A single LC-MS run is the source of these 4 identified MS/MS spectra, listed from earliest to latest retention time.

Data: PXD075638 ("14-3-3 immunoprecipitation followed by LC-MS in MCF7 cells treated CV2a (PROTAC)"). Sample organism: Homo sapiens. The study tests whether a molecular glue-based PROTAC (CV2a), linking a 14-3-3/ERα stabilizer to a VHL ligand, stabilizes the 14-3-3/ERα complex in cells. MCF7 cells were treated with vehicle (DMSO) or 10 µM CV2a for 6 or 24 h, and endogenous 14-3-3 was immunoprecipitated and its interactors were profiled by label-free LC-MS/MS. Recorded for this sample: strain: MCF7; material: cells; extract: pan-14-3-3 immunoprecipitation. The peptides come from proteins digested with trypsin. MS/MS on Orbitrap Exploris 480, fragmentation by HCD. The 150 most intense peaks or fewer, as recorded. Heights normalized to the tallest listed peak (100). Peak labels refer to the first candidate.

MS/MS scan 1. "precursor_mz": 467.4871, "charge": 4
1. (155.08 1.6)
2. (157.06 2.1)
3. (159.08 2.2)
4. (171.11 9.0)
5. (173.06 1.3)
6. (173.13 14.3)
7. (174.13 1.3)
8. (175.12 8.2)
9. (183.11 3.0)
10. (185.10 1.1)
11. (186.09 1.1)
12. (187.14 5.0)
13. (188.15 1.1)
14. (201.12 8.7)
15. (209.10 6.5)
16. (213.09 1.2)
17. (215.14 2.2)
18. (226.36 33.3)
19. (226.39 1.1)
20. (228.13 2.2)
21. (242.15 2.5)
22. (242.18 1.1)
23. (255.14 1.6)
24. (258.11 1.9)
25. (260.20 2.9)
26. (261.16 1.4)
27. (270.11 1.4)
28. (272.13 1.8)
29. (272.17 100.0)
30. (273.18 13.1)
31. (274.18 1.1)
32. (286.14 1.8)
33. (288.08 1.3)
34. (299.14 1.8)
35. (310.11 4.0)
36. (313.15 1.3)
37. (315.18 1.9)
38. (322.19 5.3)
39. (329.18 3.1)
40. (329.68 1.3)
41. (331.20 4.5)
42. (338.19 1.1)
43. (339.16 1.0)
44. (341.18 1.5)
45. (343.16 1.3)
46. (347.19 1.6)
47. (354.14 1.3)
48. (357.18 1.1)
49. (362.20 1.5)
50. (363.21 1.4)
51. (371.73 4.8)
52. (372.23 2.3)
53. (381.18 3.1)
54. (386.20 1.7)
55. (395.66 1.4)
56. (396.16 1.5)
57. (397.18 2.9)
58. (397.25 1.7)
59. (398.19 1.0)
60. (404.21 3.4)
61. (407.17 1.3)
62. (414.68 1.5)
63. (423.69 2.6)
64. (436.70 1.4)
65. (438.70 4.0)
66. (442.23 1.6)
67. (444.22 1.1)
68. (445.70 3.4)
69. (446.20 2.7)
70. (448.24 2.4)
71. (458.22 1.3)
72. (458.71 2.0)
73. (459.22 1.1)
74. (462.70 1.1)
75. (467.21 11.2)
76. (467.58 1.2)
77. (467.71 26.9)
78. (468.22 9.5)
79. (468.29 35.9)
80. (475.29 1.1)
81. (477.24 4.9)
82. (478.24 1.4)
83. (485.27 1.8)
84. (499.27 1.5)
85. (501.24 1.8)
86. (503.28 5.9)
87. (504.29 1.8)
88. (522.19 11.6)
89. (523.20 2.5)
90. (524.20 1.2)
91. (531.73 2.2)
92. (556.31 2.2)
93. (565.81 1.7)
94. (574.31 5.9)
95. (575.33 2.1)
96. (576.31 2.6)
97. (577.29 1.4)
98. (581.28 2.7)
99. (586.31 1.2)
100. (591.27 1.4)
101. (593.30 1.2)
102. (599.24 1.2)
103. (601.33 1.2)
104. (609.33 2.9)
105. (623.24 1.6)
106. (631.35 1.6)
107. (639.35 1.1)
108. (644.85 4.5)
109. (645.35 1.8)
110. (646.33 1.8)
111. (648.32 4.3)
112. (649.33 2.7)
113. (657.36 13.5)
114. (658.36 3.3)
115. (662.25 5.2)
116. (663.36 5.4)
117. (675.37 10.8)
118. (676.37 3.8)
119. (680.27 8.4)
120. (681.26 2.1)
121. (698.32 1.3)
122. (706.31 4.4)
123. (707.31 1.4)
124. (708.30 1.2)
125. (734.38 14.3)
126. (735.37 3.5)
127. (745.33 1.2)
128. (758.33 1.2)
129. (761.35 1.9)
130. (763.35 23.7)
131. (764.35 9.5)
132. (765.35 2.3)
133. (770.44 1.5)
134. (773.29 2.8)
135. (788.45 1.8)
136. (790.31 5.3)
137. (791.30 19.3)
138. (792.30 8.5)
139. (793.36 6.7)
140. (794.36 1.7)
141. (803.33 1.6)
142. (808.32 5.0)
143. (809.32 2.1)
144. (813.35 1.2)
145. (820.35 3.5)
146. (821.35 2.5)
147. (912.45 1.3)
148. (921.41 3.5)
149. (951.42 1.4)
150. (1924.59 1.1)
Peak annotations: {"175.12": "y1+ +R", "272.17": "y2+ +P", "444.22": "y4+ +GD", "581.28": "y5+ +H", "793.36": "y7+ +PD", "397.18": "y7++", "951.42": "y9+ +GT", "404.21": "b4+", "503.28": "b5+ +V", "574.31": "b6+ +A", "675.37": "b7+ +T", "338.19": "b7++", "788.45": "b8+ +L", "586.31": "b12++", "255.14": "y2-NH3+", "438.70": "y8-H2O++", "531.73": "y10-NH3++", "286.14": "b3-NH3+", "386.20": "b4-H2O+", "485.27": "b5-H2O+", "556.31": "b6-H2O+", "657.36": "b7-H2O+", "329.18": "b7-H2O++", "770.44": "b8-H2O+", "475.29": "a5+", "270.11": "int(GDP)", "310.11": "int(DHG)", "522.19": "int(PDHGD)", "273.18": "y2+ 13C", "274.18": "y2+ 13C2", "329.68": "b7-H2O++ 13C", "504.29": "b5+ 13C", "523.20": "int(PDHGD) 13C", "524.20": "int(PDHGD) 13C2", "658.36": "b7-H2O+ 13C", "676.37": "b7+ 13C", "794.36": "y7+ 13C"}
Rank 1: KSSTVATLQGTPDHGDPR, probability 0.99
Modified residues: none | Explained intensity: 34% | Bond coverage: 12 of 17
Further peaks fit a co-eluting peptide: AVDAETAEK, 2+, precursor 467.23. Ions: b2+ 171.11, y3+ 347.19, y4+ 448.24, y6+ 648.32, y7+ 763.35

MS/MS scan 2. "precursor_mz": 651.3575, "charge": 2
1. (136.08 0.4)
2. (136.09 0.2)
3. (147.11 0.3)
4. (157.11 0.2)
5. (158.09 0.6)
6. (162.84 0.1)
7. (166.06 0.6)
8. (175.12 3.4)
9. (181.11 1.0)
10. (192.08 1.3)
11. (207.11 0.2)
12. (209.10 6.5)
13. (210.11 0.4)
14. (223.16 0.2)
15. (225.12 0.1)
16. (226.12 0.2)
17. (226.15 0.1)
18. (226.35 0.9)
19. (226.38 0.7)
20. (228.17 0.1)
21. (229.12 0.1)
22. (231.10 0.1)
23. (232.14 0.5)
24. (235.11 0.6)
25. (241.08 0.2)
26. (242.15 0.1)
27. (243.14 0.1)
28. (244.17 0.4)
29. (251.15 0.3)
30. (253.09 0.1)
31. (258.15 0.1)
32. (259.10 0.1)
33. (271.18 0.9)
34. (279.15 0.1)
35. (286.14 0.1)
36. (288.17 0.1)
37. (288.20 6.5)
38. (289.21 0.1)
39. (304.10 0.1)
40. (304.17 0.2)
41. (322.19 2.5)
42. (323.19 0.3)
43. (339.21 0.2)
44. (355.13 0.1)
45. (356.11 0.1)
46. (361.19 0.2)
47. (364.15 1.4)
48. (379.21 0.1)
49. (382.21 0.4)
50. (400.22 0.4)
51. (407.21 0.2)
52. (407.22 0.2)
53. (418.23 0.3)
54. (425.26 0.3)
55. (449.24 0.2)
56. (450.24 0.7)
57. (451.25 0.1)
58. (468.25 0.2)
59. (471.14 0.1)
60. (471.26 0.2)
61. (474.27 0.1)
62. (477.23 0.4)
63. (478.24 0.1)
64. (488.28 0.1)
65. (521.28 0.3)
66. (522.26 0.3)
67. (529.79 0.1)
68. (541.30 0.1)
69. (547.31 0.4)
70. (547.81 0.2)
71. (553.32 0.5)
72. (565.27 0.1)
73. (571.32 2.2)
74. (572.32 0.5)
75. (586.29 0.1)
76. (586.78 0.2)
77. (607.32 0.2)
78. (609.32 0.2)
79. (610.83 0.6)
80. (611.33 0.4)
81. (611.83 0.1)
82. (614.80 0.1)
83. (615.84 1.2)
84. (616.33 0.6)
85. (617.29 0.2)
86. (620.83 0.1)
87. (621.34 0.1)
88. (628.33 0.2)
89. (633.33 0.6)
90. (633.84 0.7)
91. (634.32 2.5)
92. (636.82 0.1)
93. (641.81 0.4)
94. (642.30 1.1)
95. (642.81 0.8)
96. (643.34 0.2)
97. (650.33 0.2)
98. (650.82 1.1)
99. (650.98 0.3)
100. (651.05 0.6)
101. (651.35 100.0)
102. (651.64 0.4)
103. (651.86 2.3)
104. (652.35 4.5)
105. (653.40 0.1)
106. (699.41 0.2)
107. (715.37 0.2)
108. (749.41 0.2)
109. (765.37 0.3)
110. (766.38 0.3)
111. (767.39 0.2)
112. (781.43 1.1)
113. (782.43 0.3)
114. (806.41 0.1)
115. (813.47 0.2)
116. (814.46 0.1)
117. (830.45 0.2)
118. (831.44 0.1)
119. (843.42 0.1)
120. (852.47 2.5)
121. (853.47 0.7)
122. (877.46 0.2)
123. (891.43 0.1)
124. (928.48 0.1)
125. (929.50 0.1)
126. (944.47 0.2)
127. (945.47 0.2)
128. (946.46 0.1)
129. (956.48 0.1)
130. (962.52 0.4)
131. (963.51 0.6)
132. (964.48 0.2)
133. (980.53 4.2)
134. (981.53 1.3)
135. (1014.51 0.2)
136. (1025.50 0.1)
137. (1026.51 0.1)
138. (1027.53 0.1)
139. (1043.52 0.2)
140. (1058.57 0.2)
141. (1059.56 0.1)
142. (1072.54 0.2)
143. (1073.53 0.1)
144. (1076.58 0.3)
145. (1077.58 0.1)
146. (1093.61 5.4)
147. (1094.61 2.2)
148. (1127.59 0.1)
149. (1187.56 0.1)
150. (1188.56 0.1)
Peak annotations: {"175.12": "y1+ +R", "288.20": "y2+ +L", "425.26": "y3+ +H", "553.32": "y4+ +Q", "781.43": "y6+ +EV", "852.47": "y7+ +A", "980.53": "y8+ +Q", "1093.61": "y9+ +L", "547.31": "y9++", "615.84": "y10++ +H", "209.10": "b2+ +AH", "322.19": "b3+ +L", "450.24": "b4+ +Q", "521.28": "b5+ +A", "877.46": "b8+ +EVQ", "1014.51": "b9+ +H", "157.11": "y1-H2O+", "158.09": "y1-NH3+", "271.18": "y2-NH3+", "418.23": "y7-NH3++", "962.52": "y8-H2O+", "963.51": "y8-NH3+", "1076.58": "y9-NH3+", "607.32": "y10-NH3++", "304.17": "b3-H2O+", "181.11": "a2+", "223.16": "int(HL-CO)", "242.15": "int(LQ)", "251.15": "int(HL)", "379.21": "int(HLQ)", "210.11": "b2+ 13C", "289.21": "y2+ 13C", "323.19": "b3+ 13C", "451.25": "b4+ 13C", "547.81": "y9++ 13C", "853.47": "y7+ 13C", "981.53": "y8+ 13C", "1077.58": "y9-NH3+ 13C", "1094.61": "y9+ 13C"}
Rank 1: AHLQAEVQHLR, probability 0.99
Modified residues: none | Explained intensity: 25% | Bond coverage: 9 of 10
Further peaks fit a co-eluting peptide: IDGATQSSPAEPK, 2+, precursor 650.82. Ions: y1+ 147.11, b2+ 229.12, y2+ 244.17, b3+ 286.14, y5+ 541.30, y6+ 628.33, y8+ 843.42, y9+ 944.47, y12+ 1187.56

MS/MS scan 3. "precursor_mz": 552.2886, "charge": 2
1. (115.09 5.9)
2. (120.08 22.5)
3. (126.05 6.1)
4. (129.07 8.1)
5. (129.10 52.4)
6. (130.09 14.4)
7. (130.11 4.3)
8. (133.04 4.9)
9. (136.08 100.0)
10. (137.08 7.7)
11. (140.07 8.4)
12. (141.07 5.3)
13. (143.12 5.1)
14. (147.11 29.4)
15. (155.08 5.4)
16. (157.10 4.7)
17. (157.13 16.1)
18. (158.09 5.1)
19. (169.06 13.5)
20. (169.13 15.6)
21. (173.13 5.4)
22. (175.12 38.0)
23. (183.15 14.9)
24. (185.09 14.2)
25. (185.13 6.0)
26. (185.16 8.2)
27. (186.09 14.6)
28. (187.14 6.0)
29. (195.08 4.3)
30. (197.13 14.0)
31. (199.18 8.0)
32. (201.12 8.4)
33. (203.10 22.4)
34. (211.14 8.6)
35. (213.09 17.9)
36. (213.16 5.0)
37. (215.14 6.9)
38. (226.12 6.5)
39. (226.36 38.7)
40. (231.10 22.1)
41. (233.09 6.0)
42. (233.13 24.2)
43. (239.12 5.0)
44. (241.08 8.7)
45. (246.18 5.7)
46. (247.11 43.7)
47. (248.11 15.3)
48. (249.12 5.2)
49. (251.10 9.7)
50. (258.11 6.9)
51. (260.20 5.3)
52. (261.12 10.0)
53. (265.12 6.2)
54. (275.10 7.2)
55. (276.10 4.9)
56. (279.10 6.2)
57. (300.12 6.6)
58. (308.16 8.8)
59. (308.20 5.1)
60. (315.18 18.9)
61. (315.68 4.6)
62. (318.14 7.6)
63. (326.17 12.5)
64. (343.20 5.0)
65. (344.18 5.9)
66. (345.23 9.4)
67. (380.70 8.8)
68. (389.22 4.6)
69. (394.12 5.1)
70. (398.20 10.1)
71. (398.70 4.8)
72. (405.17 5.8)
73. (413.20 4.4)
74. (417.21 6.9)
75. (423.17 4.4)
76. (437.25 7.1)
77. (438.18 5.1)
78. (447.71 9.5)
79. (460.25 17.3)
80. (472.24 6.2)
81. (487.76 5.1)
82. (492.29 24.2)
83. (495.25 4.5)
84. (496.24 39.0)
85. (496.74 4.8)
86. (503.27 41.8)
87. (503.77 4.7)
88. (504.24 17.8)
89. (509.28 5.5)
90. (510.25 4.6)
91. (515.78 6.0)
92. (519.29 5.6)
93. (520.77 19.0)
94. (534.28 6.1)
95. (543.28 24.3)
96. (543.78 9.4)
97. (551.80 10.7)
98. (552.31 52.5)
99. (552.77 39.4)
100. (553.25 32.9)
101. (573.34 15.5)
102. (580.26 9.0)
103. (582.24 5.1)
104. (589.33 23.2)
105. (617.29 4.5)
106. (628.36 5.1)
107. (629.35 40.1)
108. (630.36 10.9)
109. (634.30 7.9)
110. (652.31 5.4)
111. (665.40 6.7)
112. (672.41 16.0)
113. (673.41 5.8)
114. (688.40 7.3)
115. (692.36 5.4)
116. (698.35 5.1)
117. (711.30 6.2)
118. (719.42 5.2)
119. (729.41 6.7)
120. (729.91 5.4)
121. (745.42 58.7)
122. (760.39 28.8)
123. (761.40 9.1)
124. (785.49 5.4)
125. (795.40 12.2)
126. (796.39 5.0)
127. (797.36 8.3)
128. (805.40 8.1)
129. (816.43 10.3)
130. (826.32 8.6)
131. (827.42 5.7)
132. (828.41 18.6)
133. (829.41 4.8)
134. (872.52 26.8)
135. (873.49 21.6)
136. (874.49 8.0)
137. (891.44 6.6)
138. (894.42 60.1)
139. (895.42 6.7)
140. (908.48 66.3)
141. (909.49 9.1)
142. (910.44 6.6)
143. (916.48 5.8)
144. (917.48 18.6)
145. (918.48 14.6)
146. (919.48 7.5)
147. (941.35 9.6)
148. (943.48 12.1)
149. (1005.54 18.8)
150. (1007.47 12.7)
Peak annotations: {"175.12": "y1+ +R", "345.23": "y3+ +AV", "492.29": "y4+ +F", "629.35": "y5+ +H", "315.18": "y5++", "760.39": "y6+ +M", "380.70": "y6++", "873.49": "y7+ +L", "437.25": "y7++", "487.76": "y8++ +T", "231.10": "b2+ +ET", "344.18": "b3+ +L", "158.09": "y1-NH3+", "213.09": "b2-H2O+", "326.17": "b3-H2O+", "203.10": "a2+", "543.28": "p-H2O++", "120.08": "F immonium", "315.68": "y5++ 13C", "543.78": "p-H2O++ 13C", "630.36": "y5+ 13C", "761.40": "y6+ 13C", "874.49": "y7+ 13C"}
Rank 1: ETLMHFAVR, probability 0.99
Modified residues: none | Explained intensity: 19% | Bond coverage: 7 of 8
Further peaks fit a co-eluting peptide: YDDMAAC(cam)MK, 2+, precursor 552.71. Ions: y1+ 147.11, b2+ 279.10, b3+ 394.12, y5+ 580.26, y6+ 711.30, y8+ 941.35

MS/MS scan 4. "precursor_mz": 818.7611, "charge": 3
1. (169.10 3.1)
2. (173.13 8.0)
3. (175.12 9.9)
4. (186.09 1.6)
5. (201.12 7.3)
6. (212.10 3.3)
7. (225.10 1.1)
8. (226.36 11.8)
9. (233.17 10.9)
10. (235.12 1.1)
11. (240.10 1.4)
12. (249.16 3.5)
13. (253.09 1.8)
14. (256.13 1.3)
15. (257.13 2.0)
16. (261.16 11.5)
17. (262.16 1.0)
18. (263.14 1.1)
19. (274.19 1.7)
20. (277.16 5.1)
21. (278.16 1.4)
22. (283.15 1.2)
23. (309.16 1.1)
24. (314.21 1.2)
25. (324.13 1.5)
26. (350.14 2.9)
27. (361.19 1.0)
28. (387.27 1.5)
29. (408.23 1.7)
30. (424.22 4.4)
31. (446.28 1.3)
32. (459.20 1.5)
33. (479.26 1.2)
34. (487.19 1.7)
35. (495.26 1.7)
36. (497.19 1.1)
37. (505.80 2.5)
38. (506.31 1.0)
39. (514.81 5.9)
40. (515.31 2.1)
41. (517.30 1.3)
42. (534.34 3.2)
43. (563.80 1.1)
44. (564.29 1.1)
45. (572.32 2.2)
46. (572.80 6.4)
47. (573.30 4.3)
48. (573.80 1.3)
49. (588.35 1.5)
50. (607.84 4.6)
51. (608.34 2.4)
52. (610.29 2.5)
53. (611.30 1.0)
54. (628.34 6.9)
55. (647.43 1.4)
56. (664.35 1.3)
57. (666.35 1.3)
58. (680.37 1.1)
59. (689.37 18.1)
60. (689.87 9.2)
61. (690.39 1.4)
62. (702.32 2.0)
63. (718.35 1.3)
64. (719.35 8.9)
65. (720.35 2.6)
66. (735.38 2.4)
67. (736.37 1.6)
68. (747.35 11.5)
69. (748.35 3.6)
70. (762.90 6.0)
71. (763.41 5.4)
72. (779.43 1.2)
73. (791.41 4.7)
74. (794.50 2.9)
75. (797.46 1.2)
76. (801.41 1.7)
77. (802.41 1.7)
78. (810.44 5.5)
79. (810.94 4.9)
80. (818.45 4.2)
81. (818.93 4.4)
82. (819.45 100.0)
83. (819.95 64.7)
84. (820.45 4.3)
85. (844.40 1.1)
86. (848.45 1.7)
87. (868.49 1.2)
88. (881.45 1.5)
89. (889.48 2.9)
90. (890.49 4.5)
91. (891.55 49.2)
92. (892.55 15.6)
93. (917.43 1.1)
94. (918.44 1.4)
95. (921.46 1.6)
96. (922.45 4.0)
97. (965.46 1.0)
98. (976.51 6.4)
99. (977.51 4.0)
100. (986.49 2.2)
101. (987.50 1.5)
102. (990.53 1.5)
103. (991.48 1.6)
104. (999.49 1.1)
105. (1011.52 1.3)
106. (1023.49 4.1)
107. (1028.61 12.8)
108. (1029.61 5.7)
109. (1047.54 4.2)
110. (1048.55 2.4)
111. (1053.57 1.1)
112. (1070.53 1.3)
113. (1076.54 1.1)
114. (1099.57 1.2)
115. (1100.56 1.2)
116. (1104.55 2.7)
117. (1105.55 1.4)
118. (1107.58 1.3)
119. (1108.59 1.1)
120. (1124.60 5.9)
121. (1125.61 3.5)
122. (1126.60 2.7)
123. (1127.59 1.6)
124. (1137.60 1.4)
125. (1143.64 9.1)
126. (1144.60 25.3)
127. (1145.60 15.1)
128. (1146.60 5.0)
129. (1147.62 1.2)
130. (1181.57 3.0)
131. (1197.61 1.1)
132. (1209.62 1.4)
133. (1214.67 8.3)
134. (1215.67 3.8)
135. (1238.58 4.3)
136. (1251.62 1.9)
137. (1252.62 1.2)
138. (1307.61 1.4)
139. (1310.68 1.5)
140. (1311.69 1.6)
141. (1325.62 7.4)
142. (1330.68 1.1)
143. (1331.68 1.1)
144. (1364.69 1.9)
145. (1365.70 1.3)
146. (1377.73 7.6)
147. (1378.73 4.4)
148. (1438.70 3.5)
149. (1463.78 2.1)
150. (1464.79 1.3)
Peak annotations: {"175.12": "y1+ +R", "274.19": "y2+ +V", "387.27": "y3+ +L", "588.35": "y5+ +SN", "889.48": "y8+ +AET", "976.51": "y9+ +S", "1047.54": "y10+ +A", "1144.60": "y11+ +P", "572.80": "y11++", "1330.68": "y12+ +W", "277.16": "b2+ +YL", "797.46": "b7+", "868.49": "b8+ +A", "1053.57": "b10+ +GQ", "1124.60": "b11+ +A", "1310.68": "b12+ +W", "801.41": "y7-NH3+", "1126.60": "y11-H2O+", "1127.59": "y11-NH3+", "563.80": "y11-H2O++", "564.29": "y11-NH3++", "1137.60": "y22-NH3++", "680.37": "b6-H2O+", "1107.58": "b11-NH3+", "249.16": "a2+", "256.13": "int(PAS)", "257.13": "int(AGQ)", "309.16": "int(PNP)", "408.23": "int(PNPV)", "479.26": "int(PNPVA)", "278.16": "b2+ 13C", "573.30": "y11++ 13C", "573.80": "y11++ 13C2", "802.41": "y7-NH3+ 13C", "977.51": "y9+ 13C", "1048.55": "y10+ 13C", "1108.59": "b11-NH3+ 13C", "1145.60": "y11+ 13C", "1146.60": "y11+ 13C2", "1311.69": "b12+ 13C", "1331.68": "y12+ 13C"}
Rank 1: YLLPNPVAGQAWPASAETSNLVR, probability 0.99
Modified residues: none | Explained intensity: 19% | Bond coverage: 13 of 22